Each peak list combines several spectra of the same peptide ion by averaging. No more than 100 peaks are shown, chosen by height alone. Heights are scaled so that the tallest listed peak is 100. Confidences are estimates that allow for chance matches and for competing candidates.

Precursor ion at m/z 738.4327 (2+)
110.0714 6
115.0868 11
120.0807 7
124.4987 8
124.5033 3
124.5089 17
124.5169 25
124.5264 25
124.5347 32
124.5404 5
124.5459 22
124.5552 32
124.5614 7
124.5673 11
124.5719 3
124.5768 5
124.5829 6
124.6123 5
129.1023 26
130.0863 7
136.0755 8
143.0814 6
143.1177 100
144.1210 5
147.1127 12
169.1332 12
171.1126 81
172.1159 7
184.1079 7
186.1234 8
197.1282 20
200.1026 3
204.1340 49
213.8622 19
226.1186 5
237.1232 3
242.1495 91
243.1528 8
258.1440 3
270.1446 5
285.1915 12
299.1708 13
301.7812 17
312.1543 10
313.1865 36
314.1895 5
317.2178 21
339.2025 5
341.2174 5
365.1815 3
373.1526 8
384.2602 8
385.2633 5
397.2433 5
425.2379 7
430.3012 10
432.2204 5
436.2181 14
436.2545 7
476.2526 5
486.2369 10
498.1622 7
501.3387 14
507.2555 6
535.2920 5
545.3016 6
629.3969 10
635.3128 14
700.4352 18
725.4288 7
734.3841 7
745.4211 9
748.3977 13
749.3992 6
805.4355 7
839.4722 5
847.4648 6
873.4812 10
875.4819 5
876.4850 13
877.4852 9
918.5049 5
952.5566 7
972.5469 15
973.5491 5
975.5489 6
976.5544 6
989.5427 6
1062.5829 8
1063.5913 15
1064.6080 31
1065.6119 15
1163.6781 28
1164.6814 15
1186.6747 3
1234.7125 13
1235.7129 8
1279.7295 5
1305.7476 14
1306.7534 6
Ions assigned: 725.4288 [y7]; 839.4722 [y8]; 952.5566 [y9]; 1279.7295 [y12]; 197.1282 [b2]; 312.1543 [b3]; 425.2379 [b4]; 169.1332 [a2]; 397.2433 [a4]
Putative peptide: PVDIVLNPLGVPSR, good, 90%
Mods: none | Elemental formula: C67H114N18O19 | Source protein: DNA-directed RNA polymerase subunit beta (rpoB, P0A8V2) | Position in protein: 1093-1106

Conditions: Species of origin: Escherichia coli. Fragmentation method: HCD.